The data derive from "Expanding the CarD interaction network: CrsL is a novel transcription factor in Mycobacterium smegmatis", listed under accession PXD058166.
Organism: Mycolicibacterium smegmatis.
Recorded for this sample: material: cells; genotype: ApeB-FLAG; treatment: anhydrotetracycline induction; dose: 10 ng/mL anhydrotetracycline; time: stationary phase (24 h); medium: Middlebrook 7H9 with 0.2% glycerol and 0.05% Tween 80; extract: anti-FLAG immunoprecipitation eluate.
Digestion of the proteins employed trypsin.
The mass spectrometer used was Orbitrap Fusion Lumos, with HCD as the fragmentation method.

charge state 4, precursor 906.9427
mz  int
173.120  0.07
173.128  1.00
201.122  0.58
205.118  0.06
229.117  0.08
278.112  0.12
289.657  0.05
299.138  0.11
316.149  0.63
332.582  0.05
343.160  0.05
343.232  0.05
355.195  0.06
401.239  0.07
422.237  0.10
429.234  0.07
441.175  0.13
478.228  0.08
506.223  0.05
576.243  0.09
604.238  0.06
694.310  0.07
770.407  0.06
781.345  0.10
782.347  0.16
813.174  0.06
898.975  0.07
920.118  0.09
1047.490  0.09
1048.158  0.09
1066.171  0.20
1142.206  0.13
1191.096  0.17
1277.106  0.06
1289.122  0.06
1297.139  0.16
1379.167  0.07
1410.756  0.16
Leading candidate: TVDIGGYYYPDPEKTSEVMRPSKTFNTTLESV (confidence 60%)
Measured neutral mass: 3623.742 Da
Ion assignments:
| m/z | ion |
|---|---|
| 205.118 | y2+ |
| 1191.096 | y21++ |
| 1297.139 | y23++ |
| 1066.171 | y28+++ |
| 1142.206 | y30+++ |
| 201.122 | b2+ |
| 316.149 | b3+ |
| 429.234 | b4+ |
| 173.128 | a2+ |
| 401.239 | a4+ |
| 229.117 | internal-DI |
| 278.112 | internal-GGY |
| 343.160 | internal-DIGG |
| 355.195 | internal-PEK |
| 441.175 | internal-GGYY |